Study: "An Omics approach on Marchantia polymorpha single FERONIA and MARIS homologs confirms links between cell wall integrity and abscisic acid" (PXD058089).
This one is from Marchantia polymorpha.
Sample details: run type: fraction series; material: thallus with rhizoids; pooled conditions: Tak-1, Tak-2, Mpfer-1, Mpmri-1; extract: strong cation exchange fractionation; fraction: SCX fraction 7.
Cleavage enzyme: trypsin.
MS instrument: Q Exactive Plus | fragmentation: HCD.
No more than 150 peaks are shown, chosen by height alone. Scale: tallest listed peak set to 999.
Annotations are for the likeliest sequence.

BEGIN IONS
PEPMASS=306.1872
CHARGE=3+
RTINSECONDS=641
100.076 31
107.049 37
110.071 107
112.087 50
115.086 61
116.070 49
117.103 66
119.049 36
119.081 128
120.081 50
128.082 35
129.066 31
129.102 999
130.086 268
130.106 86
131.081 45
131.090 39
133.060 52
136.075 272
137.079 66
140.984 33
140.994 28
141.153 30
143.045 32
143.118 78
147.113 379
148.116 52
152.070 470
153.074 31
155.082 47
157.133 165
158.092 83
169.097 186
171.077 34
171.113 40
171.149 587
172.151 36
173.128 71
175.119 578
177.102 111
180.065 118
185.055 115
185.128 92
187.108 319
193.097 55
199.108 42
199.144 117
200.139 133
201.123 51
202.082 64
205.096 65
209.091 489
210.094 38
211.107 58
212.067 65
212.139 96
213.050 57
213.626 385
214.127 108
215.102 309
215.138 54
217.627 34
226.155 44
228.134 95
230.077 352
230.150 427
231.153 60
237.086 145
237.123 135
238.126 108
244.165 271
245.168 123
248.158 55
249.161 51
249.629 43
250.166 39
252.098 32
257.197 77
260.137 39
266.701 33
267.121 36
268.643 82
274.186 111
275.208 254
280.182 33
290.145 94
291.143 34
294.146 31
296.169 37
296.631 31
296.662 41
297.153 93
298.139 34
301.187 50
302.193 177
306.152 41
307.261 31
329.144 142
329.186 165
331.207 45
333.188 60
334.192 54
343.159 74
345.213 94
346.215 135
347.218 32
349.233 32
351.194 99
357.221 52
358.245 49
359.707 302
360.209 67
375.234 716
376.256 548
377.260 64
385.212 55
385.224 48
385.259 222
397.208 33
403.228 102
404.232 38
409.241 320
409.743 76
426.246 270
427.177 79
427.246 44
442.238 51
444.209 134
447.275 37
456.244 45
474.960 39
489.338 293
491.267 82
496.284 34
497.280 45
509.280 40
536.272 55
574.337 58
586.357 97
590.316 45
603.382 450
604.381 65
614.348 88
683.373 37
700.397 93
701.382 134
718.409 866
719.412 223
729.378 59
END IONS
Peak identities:
y(1) 147.113
y(2) 275.208
y(3) 376.256
y(4) 489.338
y(5) 603.382
y(5) 2+ 302.193
y(6) 718.409
y(6) 2+ 359.707
y(7) 2+ 409.241
b(2) 199.144
y(1)-H2O 129.102
y(1)-NH3 130.086
y(2)-H2O 257.197
y(3)-H2O 358.245
y(5)-NH3 586.357
y(6)-H2O 700.397
y(6)-NH3 701.382
y(6)-NH3 2+ 351.194
a(2) 171.149
int(VDN) 329.144
int(DNI) 343.159
int(DNIT) 444.209
y(1)-H2O isotope 130.106
y(1)-NH3 isotope 131.090
y(1) isotope 148.116
a(2) isotope 172.151
y(6) 2+ isotope 360.209
y(3) isotope 377.260
y(7) 2+ isotope 409.743
y(5) isotope 604.381
y(6) isotope 719.412
Leading candidate: VVDNITKK
Confidence: near certain
Not ruled out: none
Molecular formula: C40H73N11O13 | Theoretical neutral mass: 915.5389 Da | Explained intensity: 38% | Bonds covered: 7 of 7 | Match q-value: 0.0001 | Taxon: Marchantia polymorpha | Order taken from the database: none